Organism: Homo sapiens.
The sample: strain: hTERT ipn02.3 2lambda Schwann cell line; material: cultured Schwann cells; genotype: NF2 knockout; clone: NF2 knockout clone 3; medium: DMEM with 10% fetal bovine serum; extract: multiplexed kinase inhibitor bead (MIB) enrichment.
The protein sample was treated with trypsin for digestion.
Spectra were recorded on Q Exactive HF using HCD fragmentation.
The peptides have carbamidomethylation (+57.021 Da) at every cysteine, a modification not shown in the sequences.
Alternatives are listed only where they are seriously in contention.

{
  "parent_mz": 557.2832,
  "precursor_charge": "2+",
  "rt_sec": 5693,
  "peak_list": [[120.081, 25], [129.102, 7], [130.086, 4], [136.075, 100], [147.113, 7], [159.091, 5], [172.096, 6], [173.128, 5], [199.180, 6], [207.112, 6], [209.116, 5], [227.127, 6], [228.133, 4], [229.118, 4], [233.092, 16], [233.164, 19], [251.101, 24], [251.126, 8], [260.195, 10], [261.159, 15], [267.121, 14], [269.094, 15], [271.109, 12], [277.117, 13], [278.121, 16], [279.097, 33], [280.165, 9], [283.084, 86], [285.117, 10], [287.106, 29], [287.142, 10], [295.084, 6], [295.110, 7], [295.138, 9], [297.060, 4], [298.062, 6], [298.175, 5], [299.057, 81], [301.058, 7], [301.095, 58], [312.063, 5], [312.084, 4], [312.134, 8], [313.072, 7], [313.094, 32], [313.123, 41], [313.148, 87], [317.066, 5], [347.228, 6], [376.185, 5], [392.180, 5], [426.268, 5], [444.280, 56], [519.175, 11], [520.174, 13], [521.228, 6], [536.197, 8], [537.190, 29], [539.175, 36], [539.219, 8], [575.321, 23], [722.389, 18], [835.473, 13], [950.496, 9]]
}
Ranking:
1. YDLFMPSLK - 80%
2. YDIFMPSLK - 20%
The I/L forms fit the peaks equally well.
Observed mass: 1112.552 Da
Ions assigned for the first candidate:
immonium F 120.08
y1-H2O+ 129.10
y1-NH3+ 130.09
immonium Y 136.08
y1+ 147.11
a2+ 251.10
y2+ 260.20
b2+ 279.10
int(PSL-H2O) 280.17
int(PSL) 298.18
y3+ 347.23
int(DLF) 376.19
b3+ 392.18
y4-H2O+ 426.27
y4+ 444.28
y5+ 575.32
y6+ 722.39
y7+ 835.47
y8+ 950.50